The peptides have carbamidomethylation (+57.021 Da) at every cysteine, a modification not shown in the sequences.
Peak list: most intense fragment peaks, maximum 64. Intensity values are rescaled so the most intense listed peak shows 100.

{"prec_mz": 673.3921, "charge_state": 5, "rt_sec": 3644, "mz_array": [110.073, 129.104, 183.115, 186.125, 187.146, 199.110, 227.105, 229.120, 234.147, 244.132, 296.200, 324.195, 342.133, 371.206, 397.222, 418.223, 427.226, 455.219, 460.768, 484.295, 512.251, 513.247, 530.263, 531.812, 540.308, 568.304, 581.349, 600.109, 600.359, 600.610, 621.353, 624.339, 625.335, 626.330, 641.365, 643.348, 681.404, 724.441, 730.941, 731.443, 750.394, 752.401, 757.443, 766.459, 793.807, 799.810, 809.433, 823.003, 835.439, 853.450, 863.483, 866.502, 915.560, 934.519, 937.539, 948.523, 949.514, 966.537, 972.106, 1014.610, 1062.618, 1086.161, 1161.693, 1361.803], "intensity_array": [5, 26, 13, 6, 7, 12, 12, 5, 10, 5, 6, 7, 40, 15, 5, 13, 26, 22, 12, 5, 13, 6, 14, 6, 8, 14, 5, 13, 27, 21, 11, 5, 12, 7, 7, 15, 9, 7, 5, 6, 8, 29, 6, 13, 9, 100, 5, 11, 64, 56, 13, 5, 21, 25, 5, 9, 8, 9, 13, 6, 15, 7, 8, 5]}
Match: (-17.03)-QVIDKGQTIPEDILGKIAVSIVKALEHLHSK, probability 99%
Formula: C152H256N40O45 | Error: +8.0 ppm | Bonds covered: 21 of 30 | Observed mass: 3361.924 Da
Ion assignments: 234.147 y2 | 371.206 y3 | 484.295 y4 | 621.353 y5 | 750.394 y6 | 863.483 y7 | 934.519 y8 | 1062.618 y9 | 531.812 y9++ | 1161.693 y10 | 581.349 y10++ | 1361.803 y12 | 681.404 y12++ | 730.941 y13++ | 766.459 y14++ | 823.003 y15++ | 915.560 y17++ | 972.106 y18++ | 1086.161 y20++ | 724.441 y20+++ | 799.810 y22+++ | 324.195 b3 | 624.339 b6 | 752.401 b7 | 853.450 b8 | 427.226 b8++ | 966.537 b9 | 129.104 y1-H2O | 835.439 b8-H2O | 418.223 b8-H2O++ | 948.523 b9-H2O | 949.514 b9-NH3 | 183.115 a2 | 296.200 a3 | 186.125 KG internal | 199.110 PE-CO internal | 227.105 PE internal | 229.120 ID internal | 244.132 DK internal | 342.133 PED internal | 455.219 IPED internal | 568.304 PEDIL internal | 110.073 imm. H | 731.443 y13++ isotope

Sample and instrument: Material from Homo sapiens was analysed. The enzyme used for digestion was trypsin. The technique used to fragment the peptides was HCD.